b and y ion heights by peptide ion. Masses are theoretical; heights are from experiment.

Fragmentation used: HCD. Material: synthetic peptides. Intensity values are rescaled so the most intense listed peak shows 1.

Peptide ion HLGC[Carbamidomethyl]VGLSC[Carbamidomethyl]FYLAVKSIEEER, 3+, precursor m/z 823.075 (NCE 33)
175.119	0.65 y1
251.150	0.91 b2
369.192	0.30 b7++
433.204	0.30 y3
445.733	0.36 y7++
624.292	0.33 b6
762.363	1.00 y6
853.431	0.30 b15++
890.458	0.78 y7
989.526	0.47 y8
1000.512	0.26 y17++
1060.563	0.92 y9
1109.038	0.40 y19++
1131.507	0.45 b10
1483.779	0.29 y12

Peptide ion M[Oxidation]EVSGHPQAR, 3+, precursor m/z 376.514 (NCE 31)
175.119	0.25 y1
236.137	0.37 y4++
246.156	0.04 y2
277.085	0.02 b2
304.667	0.09 y5++
333.178	0.13 y6++
374.215	0.13 y3
376.154	0.03 b3
376.694	0.32 y7++
426.228	0.10 y8++
471.267	1.00 y4
665.348	0.03 y6
752.380	0.07 y7

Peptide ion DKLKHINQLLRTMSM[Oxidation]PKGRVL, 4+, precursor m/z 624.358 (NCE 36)
132.102	0.29 y1
231.170	0.03 y2
244.129	0.61 b2
286.698	0.02 y5++
311.687	0.02 b5++
335.224	0.41 y6++
357.213	0.50 b3
368.229	0.05 b6++
408.742	0.05 y7++
425.251	0.02 b7++
444.293	0.50 y4
452.258	0.05 y8++
453.945	0.02 b11+++
485.308	0.09 b4
489.280	0.07 b8++
517.778	0.03 y9++
531.308	0.03 b13+++
545.822	0.05 b9++
549.313	0.09 y14+++
560.319	0.11 b14+++
568.302	0.13 y10++
572.388	0.16 y5
587.327	0.22 y15+++
622.367	0.05 b5
625.022	0.20 y16+++
646.352	0.05 y11++
669.441	0.49 y6
670.708	1.00 y17+++
680.415	0.09 b11++
684.380	0.06 b17+++
702.894	0.10 y12++
703.387	0.11 b18+++
713.406	0.36 y18+++
751.101	0.17 y19+++
759.436	0.10 y13++
796.459	0.05 b13++
823.466	0.11 y14++
839.975	0.13 b14++
849.494	0.24 b7
880.487	0.31 y15++
913.492	0.06 b15++
937.029	0.17 y16++
1005.559	0.04 y17++

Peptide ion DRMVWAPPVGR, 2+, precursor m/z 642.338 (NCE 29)
175.119	0.17 y1
232.140	0.01 y2
272.135	0.07 b2
380.184	0.01 b6++
403.176	0.02 b3
428.262	0.01 y4
428.710	0.06 b7++
502.244	0.02 b4
525.314	0.20 y5
584.824	1.00 y10++
596.352	0.09 y6
688.324	0.06 b5
759.361	0.21 b6
782.431	0.14 y7
881.499	0.08 y8
1012.540	0.11 y9
1052.535	0.02 b9
1109.556	0.09 b10

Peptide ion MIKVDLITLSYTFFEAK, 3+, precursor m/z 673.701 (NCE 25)
147.113	0.03 y1
218.150	0.08 y2
245.132	0.04 b2
347.193	0.06 y3
350.707	0.02 b6++
373.227	0.01 b3
407.249	0.04 b7++
453.224	0.06 y7++
457.773	0.18 b8++
472.295	0.02 b4
494.261	0.11 y4
496.740	0.03 y8++
514.315	0.04 b9++
553.282	0.06 y9++
557.831	0.11 b10++
587.322	0.04 b5
603.806	0.04 y10++
641.329	0.27 y5
689.886	0.03 b12++
700.406	0.30 b6
742.377	0.54 y6
813.490	0.32 b7
887.985	0.05 y15++
905.440	0.56 y7
914.538	0.38 b8
992.472	1.00 y8
1027.622	0.07 b9
1105.556	0.18 y9
1114.654	0.04 b10
1206.604	0.19 y10

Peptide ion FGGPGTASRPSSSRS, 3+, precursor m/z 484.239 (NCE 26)
106.050	0.01 y1
205.097	0.18 b2
262.119	0.11 b3
310.654	0.01 y6++
359.171	0.01 b4
388.704	0.01 y7++
416.209	0.39 b9++
432.220	0.06 y8++
467.739	0.18 y9++
517.241	0.01 b6
518.263	0.12 y10++
546.773	0.32 y11++
588.278	0.01 b7
595.300	0.39 y12++
620.300	0.02 y6
623.810	0.59 y13++
652.321	1.00 y14++

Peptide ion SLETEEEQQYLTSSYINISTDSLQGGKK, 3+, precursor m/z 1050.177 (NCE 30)
147.113	0.14 y1
201.123	0.62 b2
330.166	0.22 b3
389.251	0.18 y4
431.214	0.13 b4
510.770	0.24 y10++
517.309	0.14 y5
717.425	0.26 y7
832.452	0.18 y8
849.439	0.24 y16++
899.963	0.32 y17++
933.500	0.31 y9
956.505	0.29 y18++
1020.532	1.00 y10
1038.036	0.40 y19++
1102.066	0.22 y20++
1166.095	0.40 y21++
1230.616	0.33 y22++
1247.659	0.63 y12
1295.138	0.36 y23++
1360.743	0.35 y13
1798.918	0.17 y17

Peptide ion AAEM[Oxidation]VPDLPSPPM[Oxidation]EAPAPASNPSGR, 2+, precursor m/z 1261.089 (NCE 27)
175.119	0.06 y1
232.140	0.07 y2
272.124	0.07 b3
319.172	0.03 y3
416.225	0.55 y4
419.159	0.43 b4
518.228	0.85 b5
530.268	0.14 y5
615.281	0.05 b6
617.300	0.15 y6
688.337	0.02 y7
730.308	0.09 b7
747.854	0.29 y15++
785.390	0.84 y8
839.896	0.22 y17++
843.392	0.98 b8
856.427	0.05 y9
896.438	0.13 y18++
940.444	0.04 b9
953.480	0.91 y10
1002.478	1.00 y20++
1024.517	0.20 y11
1027.476	0.33 b10
1052.012	0.12 y21++
1124.529	0.02 b11
1125.530	0.03 y22++
1153.560	0.06 y12
1190.051	0.03 y23++
1300.595	0.01 y13
1368.617	0.02 b13
1397.648	0.06 y14
1494.701	0.60 y15
1497.660	0.02 b14
1568.697	0.15 b15
1581.733	0.06 y16
1665.750	0.02 b16
1678.785	0.81 y17
1736.787	0.08 b17
1791.869	0.07 y18
1904.877	0.01 b19
1906.896	0.02 y19